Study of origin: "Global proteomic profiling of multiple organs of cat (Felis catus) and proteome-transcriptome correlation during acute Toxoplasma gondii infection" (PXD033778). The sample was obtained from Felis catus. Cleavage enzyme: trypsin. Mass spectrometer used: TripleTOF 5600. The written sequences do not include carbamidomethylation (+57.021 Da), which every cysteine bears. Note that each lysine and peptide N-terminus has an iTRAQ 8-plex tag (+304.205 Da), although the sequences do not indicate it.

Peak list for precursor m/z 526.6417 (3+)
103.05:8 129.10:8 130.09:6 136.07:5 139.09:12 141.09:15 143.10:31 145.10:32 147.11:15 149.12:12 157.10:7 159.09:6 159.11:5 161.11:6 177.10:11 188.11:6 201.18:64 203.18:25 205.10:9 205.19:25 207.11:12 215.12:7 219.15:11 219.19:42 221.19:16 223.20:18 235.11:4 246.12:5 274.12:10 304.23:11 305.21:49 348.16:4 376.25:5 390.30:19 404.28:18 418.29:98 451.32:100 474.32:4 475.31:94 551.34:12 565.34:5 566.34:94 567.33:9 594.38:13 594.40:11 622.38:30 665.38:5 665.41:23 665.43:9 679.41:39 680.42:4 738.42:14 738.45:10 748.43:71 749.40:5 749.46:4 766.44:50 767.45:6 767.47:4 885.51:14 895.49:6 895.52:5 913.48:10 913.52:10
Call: IGFGSFVDK
Confidence: weak, 50%
Competing matches: LGFGSFVDK (weak, 50%)
Leucine and isoleucine cannot be told apart here.
Observed mass: 1576.903 Da
Ion assignments under the best match:
- 451.32: y(1)
- 566.34: y(2)
- 665.41: y(3)
- 418.29: b(1)
- 475.31: b(2)
- 622.38: b(3)
- 679.41: b(4)
- 766.44: b(5)
- 748.43: b(5)-H2O
- 895.49: b(6)-H2O
- 390.30: a(1)
- 594.40: a(3)
- 177.10: int. GF-CO
- 205.10: int. GF
- 207.11: int. SF-CO
- 235.11: int. SF
- 305.21: whole tag